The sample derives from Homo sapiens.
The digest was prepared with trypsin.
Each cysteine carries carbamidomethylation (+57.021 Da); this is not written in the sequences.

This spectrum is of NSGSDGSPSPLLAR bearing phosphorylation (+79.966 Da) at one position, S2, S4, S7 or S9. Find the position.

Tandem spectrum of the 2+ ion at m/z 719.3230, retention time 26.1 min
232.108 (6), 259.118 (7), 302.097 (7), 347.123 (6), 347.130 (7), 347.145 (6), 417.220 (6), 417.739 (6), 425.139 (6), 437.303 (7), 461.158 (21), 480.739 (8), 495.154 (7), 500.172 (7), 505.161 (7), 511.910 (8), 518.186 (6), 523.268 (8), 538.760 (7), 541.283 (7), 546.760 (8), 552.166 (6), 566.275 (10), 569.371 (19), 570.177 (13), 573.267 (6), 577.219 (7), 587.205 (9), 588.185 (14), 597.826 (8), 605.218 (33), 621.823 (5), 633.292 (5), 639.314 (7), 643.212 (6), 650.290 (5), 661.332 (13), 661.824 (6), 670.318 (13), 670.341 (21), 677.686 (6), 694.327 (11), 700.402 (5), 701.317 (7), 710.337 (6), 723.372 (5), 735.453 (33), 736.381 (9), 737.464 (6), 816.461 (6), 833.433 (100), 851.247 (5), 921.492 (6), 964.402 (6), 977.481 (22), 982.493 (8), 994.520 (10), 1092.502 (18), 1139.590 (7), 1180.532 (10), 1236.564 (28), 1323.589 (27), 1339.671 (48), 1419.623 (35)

The ion evidence from b7 at 605.218, y6 at 736.381 and y7 at 833.433 matches a modified S9 and not a modification on S7. Localization to S9 is in line with b7 at 605.218, y7 at 833.433 and y9 at 977.481; localization to S4 is not. A modification at S9 accounts for b7 at 605.218, y7 at 833.433 and y12 at 1236.564, whereas one at S2 does not. site: S9 | peptide: NSGSDGSPS[Phospho]PLLAR.

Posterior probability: 99%
What each peak is: 569.371 (y5), 736.381 (y6), 833.433 (y7), 417.220 (y7^2+), 977.481 (y9), 1092.502 (y10), 546.760 (y10^2+), 1236.564 (y12), 1323.589 (y13), 461.158 (b5), 518.186 (b6), 605.218 (b7), 735.453 (y7-H3PO4), 480.739 (y9-NH3^2+), 994.520 (y10-H3PO4), 541.283 (y11-H3PO4^2+), 500.172 (b6-H2O), 587.205 (b7-H2O), 588.185 (b7-NH3), 851.247 (b9-H2O), 577.219 (a7), 670.341 (precursor-H3PO4^2+), 347.123 (internal-SGSD)